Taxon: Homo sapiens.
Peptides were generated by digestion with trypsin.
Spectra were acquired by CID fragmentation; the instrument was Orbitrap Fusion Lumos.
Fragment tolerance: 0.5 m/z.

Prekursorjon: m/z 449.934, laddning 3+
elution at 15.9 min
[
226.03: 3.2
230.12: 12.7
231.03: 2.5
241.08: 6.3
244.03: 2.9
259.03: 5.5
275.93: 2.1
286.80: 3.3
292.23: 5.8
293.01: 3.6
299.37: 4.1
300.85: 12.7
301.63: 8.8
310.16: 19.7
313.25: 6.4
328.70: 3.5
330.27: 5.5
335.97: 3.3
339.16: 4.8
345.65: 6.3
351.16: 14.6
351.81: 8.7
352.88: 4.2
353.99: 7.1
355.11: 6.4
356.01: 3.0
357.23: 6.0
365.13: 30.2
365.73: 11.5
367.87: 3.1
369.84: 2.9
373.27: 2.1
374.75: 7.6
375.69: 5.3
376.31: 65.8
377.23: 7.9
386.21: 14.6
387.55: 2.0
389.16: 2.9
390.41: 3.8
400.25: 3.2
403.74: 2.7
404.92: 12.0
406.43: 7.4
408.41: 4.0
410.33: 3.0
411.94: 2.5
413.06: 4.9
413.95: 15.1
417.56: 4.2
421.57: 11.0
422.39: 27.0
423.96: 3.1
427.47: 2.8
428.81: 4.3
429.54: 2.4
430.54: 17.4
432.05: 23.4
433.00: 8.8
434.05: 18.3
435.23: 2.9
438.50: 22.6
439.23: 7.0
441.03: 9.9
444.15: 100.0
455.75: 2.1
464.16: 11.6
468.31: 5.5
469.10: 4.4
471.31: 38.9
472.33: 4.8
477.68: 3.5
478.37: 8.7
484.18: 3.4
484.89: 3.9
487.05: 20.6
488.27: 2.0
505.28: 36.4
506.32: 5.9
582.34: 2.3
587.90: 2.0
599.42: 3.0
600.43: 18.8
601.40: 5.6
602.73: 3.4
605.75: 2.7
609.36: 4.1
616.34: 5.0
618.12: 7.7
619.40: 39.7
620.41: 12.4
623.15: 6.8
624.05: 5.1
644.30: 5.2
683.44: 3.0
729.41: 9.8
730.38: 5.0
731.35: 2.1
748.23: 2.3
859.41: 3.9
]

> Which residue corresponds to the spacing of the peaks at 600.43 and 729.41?
The separation is 128.98, consistent with glutamate (E) at residue mass 129.04.

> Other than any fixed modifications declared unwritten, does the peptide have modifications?
Yes, namely a TMT 6/10/11-plex tag on K2 and a TMT 6/10/11-plex tag on K7.

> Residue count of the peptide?
Number of residues: 7.

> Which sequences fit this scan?
IK(tmt)EENEK(tmt)
Probability correct: 90%
Other possibilities: LK(tmt)EENEK(tmt) (5%)

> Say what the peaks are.
376.31 -> y1+, 505.28 -> y2+, 619.40 -> y3+, 471.31 -> b2+, 600.43 -> b3+, 300.85 -> b3++, 729.41 -> b4+, 365.13 -> b4++, 422.39 -> b5++, 487.05 -> b6++, 444.15 -> prec-H2O+++, 377.23 -> y1+ 13C, 472.33 -> b2+ 13C, 506.32 -> y2+ 13C, 620.41 -> y3+ 13C

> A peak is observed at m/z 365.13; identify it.
m/z 365.13 is labelled b4++, which refers to the first 4 residues (IKEE), charge 2+.

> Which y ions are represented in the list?
y1, y2 and y3.

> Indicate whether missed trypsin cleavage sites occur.
Yes; the enzyme missed 1, after K2.